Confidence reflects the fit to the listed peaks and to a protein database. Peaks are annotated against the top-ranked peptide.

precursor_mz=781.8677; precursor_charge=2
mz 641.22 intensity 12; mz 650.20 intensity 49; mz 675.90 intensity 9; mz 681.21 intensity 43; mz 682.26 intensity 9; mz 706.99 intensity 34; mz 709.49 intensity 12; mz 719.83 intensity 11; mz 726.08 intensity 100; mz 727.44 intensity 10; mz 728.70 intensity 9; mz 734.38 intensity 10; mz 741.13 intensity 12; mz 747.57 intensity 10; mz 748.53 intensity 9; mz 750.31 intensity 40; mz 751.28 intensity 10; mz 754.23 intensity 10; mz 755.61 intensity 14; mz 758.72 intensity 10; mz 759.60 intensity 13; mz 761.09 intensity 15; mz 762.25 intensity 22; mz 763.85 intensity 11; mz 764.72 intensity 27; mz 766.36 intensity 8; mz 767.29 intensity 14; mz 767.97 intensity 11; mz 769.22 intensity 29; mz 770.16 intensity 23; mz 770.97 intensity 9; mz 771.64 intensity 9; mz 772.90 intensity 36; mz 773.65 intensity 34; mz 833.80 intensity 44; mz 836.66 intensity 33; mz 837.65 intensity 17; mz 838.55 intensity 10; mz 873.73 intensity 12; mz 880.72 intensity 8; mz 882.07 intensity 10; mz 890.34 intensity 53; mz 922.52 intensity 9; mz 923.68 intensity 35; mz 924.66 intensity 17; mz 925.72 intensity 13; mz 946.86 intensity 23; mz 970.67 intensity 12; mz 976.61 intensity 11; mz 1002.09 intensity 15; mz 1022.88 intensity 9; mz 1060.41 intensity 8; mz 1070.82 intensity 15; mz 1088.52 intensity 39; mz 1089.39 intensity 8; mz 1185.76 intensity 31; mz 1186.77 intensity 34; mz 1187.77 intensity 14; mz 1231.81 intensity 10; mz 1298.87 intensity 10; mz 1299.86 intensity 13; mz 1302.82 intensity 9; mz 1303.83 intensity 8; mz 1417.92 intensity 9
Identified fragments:
650.20: y11^2
709.49: b6-H2O
727.44: b6
772.90: prec-H2O^2
836.66: y7
837.65: y7 M+1
923.68: y8
924.66: y8 M+1
1070.82: y9
1185.76: y10
1231.81: b10
1298.87: y11
1302.82: b11
1303.83: b11 M+1
Suggested sequence: TYIDM(+15.99)SPFM(+15.99)LANK (confidence 99%)
Modifications: oxidation on M5 and oxidation on M9 | Precursor error: +3.3 ppm | Cleavages seen: 7 of 12 | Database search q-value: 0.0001 | Observed mass: 1561.721 Da | Stretches of unproven order: T1-Y2, P7-L10, N12-K13

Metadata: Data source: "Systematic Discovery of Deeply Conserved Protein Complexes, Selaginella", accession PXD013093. Sample: Selaginella moellendorffii. Conditions of this sample: run type: fraction series; material: green tissue; extract: native protein extract, size exclusion chromatography; fraction: SEC fraction 20. The enzyme used for digestion was trypsin. The data come from Orbitrap Fusion Lumos. Fragment tolerance: 0.5 m/z.